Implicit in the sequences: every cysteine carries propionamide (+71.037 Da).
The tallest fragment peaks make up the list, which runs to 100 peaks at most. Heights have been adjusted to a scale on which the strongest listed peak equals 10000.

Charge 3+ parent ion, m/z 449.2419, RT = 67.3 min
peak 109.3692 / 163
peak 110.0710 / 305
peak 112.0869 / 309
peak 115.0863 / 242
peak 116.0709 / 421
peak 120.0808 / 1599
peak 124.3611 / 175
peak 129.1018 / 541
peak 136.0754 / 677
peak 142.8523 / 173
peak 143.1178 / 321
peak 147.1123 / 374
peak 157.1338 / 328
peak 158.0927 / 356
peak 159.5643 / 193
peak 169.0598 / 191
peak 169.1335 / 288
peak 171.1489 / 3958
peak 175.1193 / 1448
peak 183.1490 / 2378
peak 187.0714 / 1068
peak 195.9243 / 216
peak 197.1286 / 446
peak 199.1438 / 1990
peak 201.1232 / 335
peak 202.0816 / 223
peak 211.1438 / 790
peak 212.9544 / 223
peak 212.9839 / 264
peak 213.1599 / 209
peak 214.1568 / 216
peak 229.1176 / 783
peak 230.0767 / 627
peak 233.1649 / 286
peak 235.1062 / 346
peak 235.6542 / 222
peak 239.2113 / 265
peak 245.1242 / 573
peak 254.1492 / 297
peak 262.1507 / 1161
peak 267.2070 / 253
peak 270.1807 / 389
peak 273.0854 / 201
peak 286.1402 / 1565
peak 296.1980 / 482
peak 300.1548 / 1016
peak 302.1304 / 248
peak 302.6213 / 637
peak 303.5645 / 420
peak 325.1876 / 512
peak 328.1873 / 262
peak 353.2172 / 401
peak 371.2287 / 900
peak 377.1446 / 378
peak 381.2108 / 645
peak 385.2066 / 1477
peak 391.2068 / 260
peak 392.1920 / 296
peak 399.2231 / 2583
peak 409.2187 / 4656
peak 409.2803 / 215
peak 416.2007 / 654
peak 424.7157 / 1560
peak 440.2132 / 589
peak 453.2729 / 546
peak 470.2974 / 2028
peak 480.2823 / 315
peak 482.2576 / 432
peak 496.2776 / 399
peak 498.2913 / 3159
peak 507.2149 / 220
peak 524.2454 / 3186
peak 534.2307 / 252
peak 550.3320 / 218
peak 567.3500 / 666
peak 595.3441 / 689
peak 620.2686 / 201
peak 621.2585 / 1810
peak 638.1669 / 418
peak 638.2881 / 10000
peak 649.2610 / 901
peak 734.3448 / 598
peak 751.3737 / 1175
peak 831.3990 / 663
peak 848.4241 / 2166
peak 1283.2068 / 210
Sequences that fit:
* VVEGLPINDFSR (0.99)
Modified residues: none; Chemical formula: C60H96N16O19; Calculated mass: 1344.7038 Da; Error: +0.1 ppm; Backbone bonds with an ion: 10 of 11; Source protein: Malate dehydrogenase, cytoplasmic (MDH1, Q3T145); Residues: 299-310; Neutral mass: 1344.704 Da; Order not fixed by the main ion series: none
Fragment annotation:
  175.1193 y1
  262.1507 y2
  409.2187 y3
  524.2454 y4
  638.2881 y5
  751.3737 y6
  848.4241 y7
  424.7157 y7++
  199.1438 b2
  328.1873 b3
  385.2066 b4
  498.2913 b5
  595.3441 b6
  158.0927 y1-NH3
  245.1242 y2-NH3
  391.2068 y3-H2O
  392.1920 y3-NH3
  507.2149 y4-NH3
  621.2585 y5-NH3
  734.3448 y6-NH3
  831.3990 y7-NH3
  416.2007 y7-NH3++
  480.2823 b5-H2O
  171.1489 a2
  470.2974 a5
  567.3500 a6
  169.0598 int. EG-H2O
  183.1490 int. LP-CO
  187.0714 int. EG
  201.1232 int. VE-CO
  202.0816 int. ND-CO
  211.1438 int. LP
  229.1176 int. VE
  230.0767 int. ND
  235.1062 int. FS
  286.1402 int. VEG
  300.1548 int. EGL
  325.1876 int. PIN
  377.1446 int. NDF
  399.2231 int. VEGL
  440.2132 int. PIND
  112.0869 R-NH3 immonium
  120.0808 F immonium

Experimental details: The sample analysed here came from Bos taurus. Sample conditions: strain: German Holstein; material: kidney cortex and medulla; medium: total mixed ration, 15% crude protein. Digestion was done with trypsin. These spectra were measured on Q Exactive HF.